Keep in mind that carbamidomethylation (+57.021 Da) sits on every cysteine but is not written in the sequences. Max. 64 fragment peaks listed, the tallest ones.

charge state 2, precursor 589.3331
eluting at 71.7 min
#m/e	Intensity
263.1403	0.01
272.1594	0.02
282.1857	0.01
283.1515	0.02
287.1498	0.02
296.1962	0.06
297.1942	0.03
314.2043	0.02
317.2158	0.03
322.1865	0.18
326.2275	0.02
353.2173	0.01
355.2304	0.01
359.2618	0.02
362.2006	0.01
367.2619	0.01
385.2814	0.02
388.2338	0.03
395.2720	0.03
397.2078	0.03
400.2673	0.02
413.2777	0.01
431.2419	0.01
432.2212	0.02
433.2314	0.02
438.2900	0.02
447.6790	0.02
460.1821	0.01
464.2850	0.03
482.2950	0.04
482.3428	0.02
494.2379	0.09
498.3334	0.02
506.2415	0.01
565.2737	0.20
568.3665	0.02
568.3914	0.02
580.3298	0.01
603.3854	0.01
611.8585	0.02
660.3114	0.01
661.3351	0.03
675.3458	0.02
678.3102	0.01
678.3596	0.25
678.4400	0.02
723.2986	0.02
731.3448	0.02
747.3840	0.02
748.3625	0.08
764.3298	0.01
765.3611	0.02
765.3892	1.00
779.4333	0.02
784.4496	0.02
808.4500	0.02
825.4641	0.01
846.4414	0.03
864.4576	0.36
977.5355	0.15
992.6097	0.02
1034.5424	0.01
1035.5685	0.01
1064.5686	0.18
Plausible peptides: {"ISLVSIAGDFR": "almost certain, 99%"}
Modifications: none
Molecular formula: C53H88N14O16
Bond coverage: 8 of 10
Residues whose order the peaks leave open: G8-D9, F10-R11
Peak labels:
765.3892: y7
864.4576: y8
678.3596: y6
565.2737: y5
322.1865: y2
1064.5686: y10
977.5355: y9
494.2379: y4
748.3625: y7-NH3
296.1962: b3-H2O
482.2950: b5-H2O
846.4414: y8-H2O
661.3351: y6-NH3
395.2720: b4-H2O
747.3840: y7-H2O
272.1594: int. SIA
385.2814: a4
314.2043: b3
413.2777: b4
580.3298: prec-H2O++

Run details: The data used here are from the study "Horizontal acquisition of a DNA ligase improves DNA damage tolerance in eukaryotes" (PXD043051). The specimen is from Adineta vaga. Bdelloid rotifer Adineta vaga was exposed to X-ray radiation and its soluble proteome was compared with non-irradiated animals at several times after irradiation. The aim was to find proteins induced by ionizing radiation, such as a horizontally acquired DNA ligase. The sample: material: whole animal soluble protein extract. Proteins were subjected to digestion with trypsin. Spectrometer: timsTOF Pro.